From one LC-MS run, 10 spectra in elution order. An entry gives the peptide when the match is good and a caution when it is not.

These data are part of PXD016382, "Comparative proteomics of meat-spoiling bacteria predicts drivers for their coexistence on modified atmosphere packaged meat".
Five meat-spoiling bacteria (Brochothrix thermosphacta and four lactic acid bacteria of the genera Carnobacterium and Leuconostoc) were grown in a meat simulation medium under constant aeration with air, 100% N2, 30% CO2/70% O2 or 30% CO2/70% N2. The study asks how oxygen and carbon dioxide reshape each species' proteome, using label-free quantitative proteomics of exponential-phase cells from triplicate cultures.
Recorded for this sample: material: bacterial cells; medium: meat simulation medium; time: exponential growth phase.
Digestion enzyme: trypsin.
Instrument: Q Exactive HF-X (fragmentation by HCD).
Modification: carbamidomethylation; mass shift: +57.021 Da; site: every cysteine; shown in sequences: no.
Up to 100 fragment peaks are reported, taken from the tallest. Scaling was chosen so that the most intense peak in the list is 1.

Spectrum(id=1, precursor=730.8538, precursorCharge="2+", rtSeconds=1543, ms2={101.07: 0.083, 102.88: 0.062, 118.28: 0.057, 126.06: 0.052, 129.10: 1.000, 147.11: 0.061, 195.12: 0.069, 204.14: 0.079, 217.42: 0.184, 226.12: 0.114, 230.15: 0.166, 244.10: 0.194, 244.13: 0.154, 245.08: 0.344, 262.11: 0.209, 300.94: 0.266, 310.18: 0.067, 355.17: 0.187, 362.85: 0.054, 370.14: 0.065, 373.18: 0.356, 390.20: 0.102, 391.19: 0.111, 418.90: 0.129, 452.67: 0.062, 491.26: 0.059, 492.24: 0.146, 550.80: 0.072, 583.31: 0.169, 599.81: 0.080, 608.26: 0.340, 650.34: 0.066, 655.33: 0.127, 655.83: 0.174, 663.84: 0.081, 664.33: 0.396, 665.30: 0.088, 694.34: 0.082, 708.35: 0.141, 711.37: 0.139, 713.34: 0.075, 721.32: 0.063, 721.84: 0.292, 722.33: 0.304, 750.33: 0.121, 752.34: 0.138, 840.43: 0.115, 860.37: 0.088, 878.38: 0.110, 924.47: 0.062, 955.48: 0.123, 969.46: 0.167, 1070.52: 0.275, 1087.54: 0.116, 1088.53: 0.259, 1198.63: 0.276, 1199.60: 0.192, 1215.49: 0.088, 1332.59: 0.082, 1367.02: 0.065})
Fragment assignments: y3+ 391.19, y4+ 492.24, y6+ 750.33, y7+ 878.38, y9+ 1088.53, y11+ 1332.59, b2+ 244.13, b3+ 373.18, b5+ 583.31, b6+ 711.37, b7+ 840.43, b8+ 969.46, b9+ 1070.52, b10+ 1198.63, b10++ 599.81, b11++ 664.33, y2-H2O+ 245.08, y7-H2O+ 860.37, b2-H2O+ 226.12, b3-H2O+ 355.17, b6-NH3+ 694.34, b11-H2O++ 655.33, b11-NH3++ 655.83, precursor-H2O++ 721.84, precursor-NH3++ 722.33, int(TK) 230.15, imm(Q) 101.07
Likeliest peptide: KDEPIQEETKQ[Deamidated]D, 0.90

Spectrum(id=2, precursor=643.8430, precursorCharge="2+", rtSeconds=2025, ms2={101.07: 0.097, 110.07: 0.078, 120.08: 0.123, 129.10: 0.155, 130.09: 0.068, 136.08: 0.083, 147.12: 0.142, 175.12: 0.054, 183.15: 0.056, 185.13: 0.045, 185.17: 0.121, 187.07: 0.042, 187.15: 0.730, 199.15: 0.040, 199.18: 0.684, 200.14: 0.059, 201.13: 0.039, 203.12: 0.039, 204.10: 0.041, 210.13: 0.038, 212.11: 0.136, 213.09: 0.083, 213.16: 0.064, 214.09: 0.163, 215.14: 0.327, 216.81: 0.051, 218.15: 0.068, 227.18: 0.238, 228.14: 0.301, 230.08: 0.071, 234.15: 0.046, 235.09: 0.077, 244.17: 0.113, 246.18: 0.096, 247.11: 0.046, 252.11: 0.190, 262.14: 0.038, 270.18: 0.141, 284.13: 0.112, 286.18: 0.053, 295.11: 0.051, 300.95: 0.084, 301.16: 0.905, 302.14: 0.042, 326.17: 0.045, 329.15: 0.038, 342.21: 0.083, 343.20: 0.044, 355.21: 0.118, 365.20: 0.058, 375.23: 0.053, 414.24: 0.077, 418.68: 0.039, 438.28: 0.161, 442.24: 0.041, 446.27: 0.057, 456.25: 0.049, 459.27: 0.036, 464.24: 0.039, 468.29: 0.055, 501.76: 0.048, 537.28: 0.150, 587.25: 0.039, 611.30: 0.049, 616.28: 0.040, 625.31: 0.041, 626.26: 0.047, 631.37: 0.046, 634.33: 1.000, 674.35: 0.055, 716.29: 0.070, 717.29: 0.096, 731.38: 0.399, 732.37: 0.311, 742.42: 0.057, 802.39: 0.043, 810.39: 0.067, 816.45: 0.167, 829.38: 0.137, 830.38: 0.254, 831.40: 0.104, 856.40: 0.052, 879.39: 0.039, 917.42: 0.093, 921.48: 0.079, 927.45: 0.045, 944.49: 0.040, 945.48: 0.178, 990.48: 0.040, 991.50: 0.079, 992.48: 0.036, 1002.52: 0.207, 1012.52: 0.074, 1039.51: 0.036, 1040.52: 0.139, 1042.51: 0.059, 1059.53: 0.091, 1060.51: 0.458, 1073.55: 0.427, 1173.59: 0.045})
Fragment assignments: y1+ 147.12, y2+ 246.18, y6+ 674.35, y7+ 731.38, y9+ 945.48, y10+ 1060.51, y11+ 1173.59, b2+ 227.18, b3+ 342.21, b9+ 927.45, y1-H2O+ 129.10, y1-NH3+ 130.09, y3-NH3+ 343.20, y9-H2O++ 464.24, a2+ 199.18, imm(Q) 101.07
Likeliest peptide: IIDN[Deamidated]VGGEQNVK, 0.85; alternatively none of these, 0.15

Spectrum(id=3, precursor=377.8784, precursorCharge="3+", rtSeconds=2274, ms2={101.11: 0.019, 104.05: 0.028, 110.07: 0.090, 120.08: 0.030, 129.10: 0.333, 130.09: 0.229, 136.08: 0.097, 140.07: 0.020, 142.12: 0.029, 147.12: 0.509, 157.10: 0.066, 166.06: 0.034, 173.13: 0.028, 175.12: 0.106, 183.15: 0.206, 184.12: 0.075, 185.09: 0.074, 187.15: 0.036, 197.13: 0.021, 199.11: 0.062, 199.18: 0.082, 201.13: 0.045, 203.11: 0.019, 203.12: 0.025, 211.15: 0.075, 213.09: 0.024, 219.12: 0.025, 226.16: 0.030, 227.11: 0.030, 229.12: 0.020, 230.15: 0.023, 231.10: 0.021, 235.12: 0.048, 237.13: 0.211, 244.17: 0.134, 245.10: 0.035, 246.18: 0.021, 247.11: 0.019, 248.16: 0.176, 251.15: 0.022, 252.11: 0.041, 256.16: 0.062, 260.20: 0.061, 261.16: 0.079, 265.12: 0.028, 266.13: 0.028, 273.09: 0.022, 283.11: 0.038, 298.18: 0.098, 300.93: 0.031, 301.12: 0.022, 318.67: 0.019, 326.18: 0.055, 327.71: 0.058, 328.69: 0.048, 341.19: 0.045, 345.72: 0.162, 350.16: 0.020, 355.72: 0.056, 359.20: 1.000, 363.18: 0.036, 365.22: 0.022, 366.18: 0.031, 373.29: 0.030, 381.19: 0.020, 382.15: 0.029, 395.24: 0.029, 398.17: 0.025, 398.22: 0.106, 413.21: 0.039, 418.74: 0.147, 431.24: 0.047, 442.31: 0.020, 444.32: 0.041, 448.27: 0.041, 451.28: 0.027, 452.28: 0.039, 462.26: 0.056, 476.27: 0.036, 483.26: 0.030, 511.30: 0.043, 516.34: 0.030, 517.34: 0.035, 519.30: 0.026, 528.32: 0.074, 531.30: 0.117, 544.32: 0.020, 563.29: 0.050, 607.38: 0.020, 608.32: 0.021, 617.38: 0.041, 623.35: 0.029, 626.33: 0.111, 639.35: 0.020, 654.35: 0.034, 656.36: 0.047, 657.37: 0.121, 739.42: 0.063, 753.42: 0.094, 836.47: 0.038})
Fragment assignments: y1+ 147.12, y4+ 519.30, y5+ 656.36, y5++ 328.69, y6+ 753.42, y1-H2O+ 129.10, y1-NH3+ 130.09, b2-H2O+ 197.13, a2+ 187.15, imm(K) 101.11, imm(M) 104.05, imm(H) 110.07, imm(Y) 136.08, y5+ 13C 657.37
Likeliest peptide: LTYPHQLMK at M+1, 0.95

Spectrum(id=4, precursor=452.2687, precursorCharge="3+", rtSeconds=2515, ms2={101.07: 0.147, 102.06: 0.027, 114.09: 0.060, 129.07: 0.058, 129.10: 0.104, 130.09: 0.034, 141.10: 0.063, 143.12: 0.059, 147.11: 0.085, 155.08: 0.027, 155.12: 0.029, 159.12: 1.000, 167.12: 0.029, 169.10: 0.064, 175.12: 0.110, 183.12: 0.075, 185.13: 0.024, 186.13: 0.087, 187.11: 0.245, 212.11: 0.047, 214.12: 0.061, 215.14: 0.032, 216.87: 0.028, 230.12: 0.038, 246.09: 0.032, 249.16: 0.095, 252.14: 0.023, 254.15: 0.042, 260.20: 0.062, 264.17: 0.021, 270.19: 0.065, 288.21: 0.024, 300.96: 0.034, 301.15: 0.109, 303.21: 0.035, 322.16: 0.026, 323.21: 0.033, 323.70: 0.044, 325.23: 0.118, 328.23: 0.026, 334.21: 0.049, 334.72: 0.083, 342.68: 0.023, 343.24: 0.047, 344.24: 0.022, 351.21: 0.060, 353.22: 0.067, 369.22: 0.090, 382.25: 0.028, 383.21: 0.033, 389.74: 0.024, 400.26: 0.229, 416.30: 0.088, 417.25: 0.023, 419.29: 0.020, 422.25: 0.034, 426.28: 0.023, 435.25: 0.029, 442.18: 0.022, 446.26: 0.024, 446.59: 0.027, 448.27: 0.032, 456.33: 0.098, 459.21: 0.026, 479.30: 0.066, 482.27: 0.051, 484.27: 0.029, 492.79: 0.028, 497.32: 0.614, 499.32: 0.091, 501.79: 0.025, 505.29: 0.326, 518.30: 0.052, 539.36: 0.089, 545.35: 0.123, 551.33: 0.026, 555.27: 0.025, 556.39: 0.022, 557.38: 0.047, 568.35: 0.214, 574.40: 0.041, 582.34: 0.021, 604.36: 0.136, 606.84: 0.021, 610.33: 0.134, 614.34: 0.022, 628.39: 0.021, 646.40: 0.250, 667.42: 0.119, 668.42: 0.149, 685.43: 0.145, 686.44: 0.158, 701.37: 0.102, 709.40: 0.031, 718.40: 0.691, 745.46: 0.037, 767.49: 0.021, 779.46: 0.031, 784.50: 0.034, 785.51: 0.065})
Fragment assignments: y1+ 147.11, y3+ 416.30, y4+ 545.35, y5+ 646.40, y5++ 323.70, y6+ 745.46, y8++ 501.79, b3+ 254.15, b4+ 353.22, b5+ 482.27, b6+ 610.33, b7+ 709.40, y1-H2O+ 129.10, y1-NH3+ 130.09, y4-H2O++ 264.17, y5-H2O+ 628.39, y8-H2O++ 492.79, a2+ 143.12, a4+ 325.23, a6+ 582.34, precursor-H2O+++ 446.26, precursor-NH3+++ 446.59, imm(Q) 101.07, imm(E) 102.06
Likeliest peptide: GLT[Dehydrated]VEQVTELRK, 0.25; alternatively GLTVE[Dehydrated]QVTELRK, 0.15; alternatively none of these, 0.60
The doubt is over which residue is modified.

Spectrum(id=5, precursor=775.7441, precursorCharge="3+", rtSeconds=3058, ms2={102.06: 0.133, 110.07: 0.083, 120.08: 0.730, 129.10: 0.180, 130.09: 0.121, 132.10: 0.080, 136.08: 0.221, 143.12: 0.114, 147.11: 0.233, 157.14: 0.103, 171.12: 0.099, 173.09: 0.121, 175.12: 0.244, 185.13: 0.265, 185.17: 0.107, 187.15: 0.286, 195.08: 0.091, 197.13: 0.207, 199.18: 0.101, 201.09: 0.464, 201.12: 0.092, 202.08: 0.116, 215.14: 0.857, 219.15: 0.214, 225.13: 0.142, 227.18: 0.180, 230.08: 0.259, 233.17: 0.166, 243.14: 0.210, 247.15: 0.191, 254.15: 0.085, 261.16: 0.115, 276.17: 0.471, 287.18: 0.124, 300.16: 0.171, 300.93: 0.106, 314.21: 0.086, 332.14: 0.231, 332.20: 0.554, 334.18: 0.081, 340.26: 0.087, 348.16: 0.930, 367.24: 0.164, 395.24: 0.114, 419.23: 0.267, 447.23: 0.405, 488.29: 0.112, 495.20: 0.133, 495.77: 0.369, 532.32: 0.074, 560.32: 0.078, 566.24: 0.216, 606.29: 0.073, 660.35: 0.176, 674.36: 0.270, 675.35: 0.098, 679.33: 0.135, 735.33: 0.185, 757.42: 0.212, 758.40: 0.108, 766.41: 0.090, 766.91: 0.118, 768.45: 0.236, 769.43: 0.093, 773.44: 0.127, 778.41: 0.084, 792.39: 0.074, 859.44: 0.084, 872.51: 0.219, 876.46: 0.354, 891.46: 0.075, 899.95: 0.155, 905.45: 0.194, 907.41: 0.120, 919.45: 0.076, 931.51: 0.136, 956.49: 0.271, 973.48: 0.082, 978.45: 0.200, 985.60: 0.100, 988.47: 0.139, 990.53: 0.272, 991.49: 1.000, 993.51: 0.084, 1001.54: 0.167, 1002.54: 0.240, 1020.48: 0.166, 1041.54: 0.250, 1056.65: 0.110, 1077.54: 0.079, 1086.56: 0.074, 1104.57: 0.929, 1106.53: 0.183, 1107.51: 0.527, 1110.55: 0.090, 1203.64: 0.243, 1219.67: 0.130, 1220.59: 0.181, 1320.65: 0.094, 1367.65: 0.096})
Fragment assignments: y1+ 147.11, y7+ 768.45, y8+ 931.51, y11+ 1320.65, y15++ 899.95, y16++ 956.49, y18++ 1041.54, b2+ 243.14, b3+ 300.16, b16++ 919.45, y1-H2O+ 129.10, y1-NH3+ 130.09, b2-H2O+ 225.13, b4-H2O+ 395.24, a1+ 102.06, a2+ 215.14, imm(H) 110.07, imm(Y) 136.08
Likeliest peptide: ELGLLNNHIEEMYSGHQLVK at M+1, 0.90

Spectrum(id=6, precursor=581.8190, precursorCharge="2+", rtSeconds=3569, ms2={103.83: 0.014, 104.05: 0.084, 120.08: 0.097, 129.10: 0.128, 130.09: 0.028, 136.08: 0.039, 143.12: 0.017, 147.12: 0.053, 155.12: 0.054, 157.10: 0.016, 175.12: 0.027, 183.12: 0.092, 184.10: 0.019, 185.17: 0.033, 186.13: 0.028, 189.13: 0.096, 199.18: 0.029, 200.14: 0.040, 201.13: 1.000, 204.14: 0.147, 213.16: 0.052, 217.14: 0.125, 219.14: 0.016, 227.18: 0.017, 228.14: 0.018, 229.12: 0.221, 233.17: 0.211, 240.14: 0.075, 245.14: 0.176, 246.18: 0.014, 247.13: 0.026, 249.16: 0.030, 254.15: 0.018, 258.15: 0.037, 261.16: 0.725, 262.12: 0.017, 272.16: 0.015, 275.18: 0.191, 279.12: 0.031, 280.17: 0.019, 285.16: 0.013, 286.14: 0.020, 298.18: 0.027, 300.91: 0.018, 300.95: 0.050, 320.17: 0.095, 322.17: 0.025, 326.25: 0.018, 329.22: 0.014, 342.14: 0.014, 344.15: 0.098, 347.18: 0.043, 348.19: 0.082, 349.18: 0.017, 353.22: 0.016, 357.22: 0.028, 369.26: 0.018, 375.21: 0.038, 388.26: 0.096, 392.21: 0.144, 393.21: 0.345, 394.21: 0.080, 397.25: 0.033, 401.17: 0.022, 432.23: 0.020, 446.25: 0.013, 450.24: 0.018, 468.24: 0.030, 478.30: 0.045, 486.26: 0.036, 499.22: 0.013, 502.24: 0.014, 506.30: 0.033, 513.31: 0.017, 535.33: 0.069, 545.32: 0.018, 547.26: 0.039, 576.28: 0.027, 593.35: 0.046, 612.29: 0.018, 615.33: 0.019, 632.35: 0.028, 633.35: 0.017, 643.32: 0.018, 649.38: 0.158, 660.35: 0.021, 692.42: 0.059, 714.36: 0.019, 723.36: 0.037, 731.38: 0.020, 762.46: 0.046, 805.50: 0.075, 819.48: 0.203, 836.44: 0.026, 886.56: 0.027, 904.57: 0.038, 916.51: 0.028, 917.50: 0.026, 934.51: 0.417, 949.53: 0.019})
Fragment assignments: y1+ 147.12, y2+ 204.14, y3+ 275.18, y4+ 388.26, y5+ 535.33, y6+ 649.38, y7+ 762.46, y8+ 819.48, y9+ 934.51, b2+ 229.12, b3+ 344.15, b4+ 401.17, y1-H2O+ 129.10, y1-NH3+ 130.09, y2-H2O+ 186.13, y3-NH3+ 258.15, y6-NH3+ 632.35, y9-H2O+ 916.51, a2+ 201.13, int(LN-CO) 200.14, int(LN) 228.14, int(FL-CO) 233.17, int(FL) 261.16, int(GLN) 285.16, int(LDG) 286.14, int(LNF) 375.21, int(GLNF) 432.23, int(NFLA) 446.25, imm(F) 120.08
Likeliest peptide: N[Deamidated]LDGLNFLAGK, 0.98

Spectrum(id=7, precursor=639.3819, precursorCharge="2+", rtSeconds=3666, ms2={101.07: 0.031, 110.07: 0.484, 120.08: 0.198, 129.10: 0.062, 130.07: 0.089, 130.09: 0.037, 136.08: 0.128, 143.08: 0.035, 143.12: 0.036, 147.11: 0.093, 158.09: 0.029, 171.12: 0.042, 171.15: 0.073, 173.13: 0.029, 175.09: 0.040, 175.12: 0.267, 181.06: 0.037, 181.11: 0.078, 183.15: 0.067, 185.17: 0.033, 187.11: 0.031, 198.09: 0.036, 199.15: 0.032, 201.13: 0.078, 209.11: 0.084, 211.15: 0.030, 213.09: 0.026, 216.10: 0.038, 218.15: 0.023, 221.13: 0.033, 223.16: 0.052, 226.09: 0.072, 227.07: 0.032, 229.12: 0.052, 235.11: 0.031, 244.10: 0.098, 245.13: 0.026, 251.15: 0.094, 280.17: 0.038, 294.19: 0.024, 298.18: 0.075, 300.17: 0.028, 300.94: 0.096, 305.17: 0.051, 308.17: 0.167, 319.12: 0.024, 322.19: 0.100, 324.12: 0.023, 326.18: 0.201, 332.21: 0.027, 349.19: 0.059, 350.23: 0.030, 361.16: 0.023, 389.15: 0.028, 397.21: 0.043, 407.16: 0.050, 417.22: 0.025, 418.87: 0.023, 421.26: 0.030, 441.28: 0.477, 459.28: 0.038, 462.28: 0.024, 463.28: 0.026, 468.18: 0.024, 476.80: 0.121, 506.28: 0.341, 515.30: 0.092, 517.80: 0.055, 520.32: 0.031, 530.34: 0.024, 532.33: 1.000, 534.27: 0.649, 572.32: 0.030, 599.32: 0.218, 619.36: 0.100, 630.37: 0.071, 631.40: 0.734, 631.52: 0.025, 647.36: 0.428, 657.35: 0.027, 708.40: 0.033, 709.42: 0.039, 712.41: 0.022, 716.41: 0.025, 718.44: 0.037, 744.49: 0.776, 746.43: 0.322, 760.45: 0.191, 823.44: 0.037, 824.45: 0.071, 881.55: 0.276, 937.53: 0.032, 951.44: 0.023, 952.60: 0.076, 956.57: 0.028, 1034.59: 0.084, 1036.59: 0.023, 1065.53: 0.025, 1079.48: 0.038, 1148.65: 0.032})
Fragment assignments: y1+ 175.12, y2+ 322.19, y4+ 532.33, y5+ 631.40, y6+ 744.49, y7+ 881.55, y7++ 441.28, y8++ 476.80, b2+ 213.09, b3+ 326.18, b4+ 397.21, b5+ 534.27, b6+ 647.36, b7+ 746.43, b9+ 956.57, y1-NH3+ 158.09, y2-NH3+ 305.17, y4-NH3+ 515.30, b3-H2O+ 308.17, a3+ 298.18, a5+ 506.28, a6+ 619.36, int(AH-CO) 181.11, int(PL-CO) 183.15, int(AH) 209.11, int(PL) 211.15, int(HL-CO) 223.16, int(HL) 251.15, int(AHLV) 421.26, imm(H) 110.07, imm(F) 120.08
Likeliest peptide: [Glu->pyro-Glu]-ETIAHLVPLFR, 0.70; alternatively none of these, 0.30

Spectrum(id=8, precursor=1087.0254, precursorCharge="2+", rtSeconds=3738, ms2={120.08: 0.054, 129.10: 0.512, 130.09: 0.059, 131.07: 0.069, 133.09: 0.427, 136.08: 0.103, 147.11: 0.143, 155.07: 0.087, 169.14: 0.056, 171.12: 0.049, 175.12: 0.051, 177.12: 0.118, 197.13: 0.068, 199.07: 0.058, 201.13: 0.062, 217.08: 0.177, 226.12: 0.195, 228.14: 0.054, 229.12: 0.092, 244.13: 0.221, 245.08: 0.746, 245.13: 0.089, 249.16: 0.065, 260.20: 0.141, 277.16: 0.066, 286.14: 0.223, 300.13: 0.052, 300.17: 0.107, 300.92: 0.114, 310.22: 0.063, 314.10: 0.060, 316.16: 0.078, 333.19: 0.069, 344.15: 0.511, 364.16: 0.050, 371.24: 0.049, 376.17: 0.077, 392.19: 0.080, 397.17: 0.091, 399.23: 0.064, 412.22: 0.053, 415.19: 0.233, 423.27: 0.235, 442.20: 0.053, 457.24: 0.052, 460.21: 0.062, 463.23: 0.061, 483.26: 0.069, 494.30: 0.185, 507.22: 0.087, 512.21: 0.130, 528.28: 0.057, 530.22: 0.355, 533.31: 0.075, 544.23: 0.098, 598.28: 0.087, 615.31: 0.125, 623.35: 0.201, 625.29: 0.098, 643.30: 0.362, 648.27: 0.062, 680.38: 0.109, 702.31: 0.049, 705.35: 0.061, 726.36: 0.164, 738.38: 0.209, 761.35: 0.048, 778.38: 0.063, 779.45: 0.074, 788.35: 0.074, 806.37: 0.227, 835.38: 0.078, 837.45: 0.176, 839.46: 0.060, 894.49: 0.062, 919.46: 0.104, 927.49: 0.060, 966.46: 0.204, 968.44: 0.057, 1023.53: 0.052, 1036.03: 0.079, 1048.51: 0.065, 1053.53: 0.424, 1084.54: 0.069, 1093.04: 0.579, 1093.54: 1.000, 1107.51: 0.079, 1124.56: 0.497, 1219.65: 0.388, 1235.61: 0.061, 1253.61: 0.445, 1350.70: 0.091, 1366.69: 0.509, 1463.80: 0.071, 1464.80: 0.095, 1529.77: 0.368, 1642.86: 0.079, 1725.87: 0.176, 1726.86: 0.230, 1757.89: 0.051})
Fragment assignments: y1+ 147.11, y2+ 260.20, y3+ 423.27, y4+ 494.30, y5+ 623.35, y6+ 738.38, y7+ 837.45, y9+ 1053.53, y10+ 1124.56, y11+ 1253.61, y12+ 1366.69, y13+ 1529.77, y14+ 1642.86, b2+ 245.08, b3+ 344.15, b4+ 415.19, b5+ 530.22, b6+ 643.30, b7+ 806.37, b8+ 919.46, y1-H2O+ 129.10, y1-NH3+ 130.09, y11-H2O+ 1235.61, b4-H2O+ 397.17, b5-H2O+ 512.21, b6-H2O+ 625.29, b7-H2O+ 788.35, a2+ 217.08, a3+ 316.16, a6+ 615.31, int(VA) 171.12, int(EV-CO) 201.13, int(EV) 229.12, int(LY-CO) 249.16, int(LY) 277.16, int(VAD) 286.14, int(EAY) 364.16, int(DLY) 392.19, int(VADL) 399.23, imm(Y) 136.08
Likeliest peptide: DEVADLYLEASEVDEAYIK at M+1, 0.99

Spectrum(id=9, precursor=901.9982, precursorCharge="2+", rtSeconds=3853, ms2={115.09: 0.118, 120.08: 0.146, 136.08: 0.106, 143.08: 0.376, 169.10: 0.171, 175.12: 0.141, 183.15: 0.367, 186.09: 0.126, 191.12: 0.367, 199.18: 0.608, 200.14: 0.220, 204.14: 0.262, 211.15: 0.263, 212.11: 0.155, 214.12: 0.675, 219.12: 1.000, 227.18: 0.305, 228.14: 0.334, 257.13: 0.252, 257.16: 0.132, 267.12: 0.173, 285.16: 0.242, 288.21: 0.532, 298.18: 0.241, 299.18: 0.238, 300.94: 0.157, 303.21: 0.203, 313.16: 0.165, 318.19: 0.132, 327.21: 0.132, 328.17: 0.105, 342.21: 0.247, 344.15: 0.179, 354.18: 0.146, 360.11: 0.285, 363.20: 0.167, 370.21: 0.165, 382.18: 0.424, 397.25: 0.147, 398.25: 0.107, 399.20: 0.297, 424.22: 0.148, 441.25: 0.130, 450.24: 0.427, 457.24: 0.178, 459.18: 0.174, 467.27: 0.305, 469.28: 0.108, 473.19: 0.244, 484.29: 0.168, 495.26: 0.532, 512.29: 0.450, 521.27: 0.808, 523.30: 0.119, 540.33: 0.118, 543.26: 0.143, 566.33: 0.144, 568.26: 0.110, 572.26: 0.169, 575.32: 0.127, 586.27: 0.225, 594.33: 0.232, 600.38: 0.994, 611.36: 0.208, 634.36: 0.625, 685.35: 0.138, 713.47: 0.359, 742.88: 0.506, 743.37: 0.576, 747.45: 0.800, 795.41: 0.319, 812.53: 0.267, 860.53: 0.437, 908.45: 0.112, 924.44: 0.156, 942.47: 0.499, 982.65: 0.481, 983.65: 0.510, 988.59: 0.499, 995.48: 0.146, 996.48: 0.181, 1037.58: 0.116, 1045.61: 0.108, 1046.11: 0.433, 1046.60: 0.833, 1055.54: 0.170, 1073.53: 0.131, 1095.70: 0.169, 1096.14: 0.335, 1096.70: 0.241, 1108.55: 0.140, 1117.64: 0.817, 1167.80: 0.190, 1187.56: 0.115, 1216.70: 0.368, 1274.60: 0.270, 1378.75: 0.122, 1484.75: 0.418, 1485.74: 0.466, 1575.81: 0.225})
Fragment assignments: y1+ 175.12, y3+ 363.20, y4+ 450.24, y5+ 521.27, y6+ 634.36, y7+ 747.45, y8+ 860.53, y9+ 988.59, y10+ 1117.64, y11+ 1216.70, y14+ 1575.81, b2+ 227.18, b3+ 342.21, b4+ 457.24, b6+ 685.35, b9+ 1055.54, b8-H2O+ 924.44, a2+ 199.18, int(LDD) 344.15, int(DDE) 360.11, int(DDEV) 459.18, int(LDDE) 473.19
Likeliest peptide: LLDDEVEQIIIASTSR at M+1, 0.99

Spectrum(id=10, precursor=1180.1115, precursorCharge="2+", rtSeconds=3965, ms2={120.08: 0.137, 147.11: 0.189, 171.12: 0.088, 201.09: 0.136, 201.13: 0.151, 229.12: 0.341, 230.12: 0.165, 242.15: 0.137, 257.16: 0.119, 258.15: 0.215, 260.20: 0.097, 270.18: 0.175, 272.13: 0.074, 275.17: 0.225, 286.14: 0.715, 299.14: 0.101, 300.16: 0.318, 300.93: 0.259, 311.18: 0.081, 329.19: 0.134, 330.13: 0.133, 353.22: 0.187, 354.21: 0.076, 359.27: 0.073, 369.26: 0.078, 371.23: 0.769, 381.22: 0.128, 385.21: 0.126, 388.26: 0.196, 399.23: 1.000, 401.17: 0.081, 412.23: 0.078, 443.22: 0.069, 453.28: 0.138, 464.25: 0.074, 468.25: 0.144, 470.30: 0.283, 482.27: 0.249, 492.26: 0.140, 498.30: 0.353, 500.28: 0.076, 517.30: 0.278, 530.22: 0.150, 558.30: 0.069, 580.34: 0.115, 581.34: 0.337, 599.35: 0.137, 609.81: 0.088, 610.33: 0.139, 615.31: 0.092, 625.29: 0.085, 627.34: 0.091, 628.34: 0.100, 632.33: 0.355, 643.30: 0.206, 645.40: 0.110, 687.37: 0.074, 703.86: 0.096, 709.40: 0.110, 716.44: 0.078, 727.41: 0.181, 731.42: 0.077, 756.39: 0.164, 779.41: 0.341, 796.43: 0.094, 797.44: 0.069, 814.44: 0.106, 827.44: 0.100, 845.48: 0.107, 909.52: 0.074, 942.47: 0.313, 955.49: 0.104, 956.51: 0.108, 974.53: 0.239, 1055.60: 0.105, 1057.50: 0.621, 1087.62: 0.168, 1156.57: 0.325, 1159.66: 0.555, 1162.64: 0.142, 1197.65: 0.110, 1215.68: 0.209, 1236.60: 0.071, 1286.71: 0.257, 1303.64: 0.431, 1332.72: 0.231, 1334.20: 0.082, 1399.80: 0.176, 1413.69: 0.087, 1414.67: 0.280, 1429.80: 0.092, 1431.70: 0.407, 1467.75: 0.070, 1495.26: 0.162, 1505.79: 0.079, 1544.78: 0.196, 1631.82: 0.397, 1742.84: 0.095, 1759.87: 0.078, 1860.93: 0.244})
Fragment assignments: y1+ 147.11, y2+ 275.17, y3+ 388.26, y4+ 517.30, y5+ 632.33, y6+ 779.41, y7+ 942.47, y8+ 1057.50, y9+ 1156.57, y10+ 1303.64, y11+ 1431.70, y12+ 1544.78, y13+ 1631.82, y14+ 1759.87, y15+ 1860.93, b2+ 229.12, b3+ 286.14, b4+ 399.23, b5+ 498.30, b6+ 599.35, b7+ 727.41, b8+ 814.44, b10+ 1055.60, y2-H2O+ 257.16, y3-NH3+ 371.23, y4-NH3+ 500.28, y5-NH3+ 615.31, y11-H2O+ 1413.69, y11-NH3+ 1414.67, y14-NH3+ 1742.84, b4-H2O+ 381.22, b6-H2O+ 581.34, b7-H2O+ 709.40, b8-H2O+ 796.43, b9-H2O+ 909.52, a2+ 201.13, a3+ 258.15, int(GL) 171.12, int(TQ) 230.12, int(IQ) 242.15, int(GLV) 270.18, int(EGL) 300.16, int(VTQ-H2O) 311.18, int(VTQ) 329.19, imm(F) 120.08
Likeliest peptide: VEGLVTQSIQFVDYFDEIQK at M+1, 0.99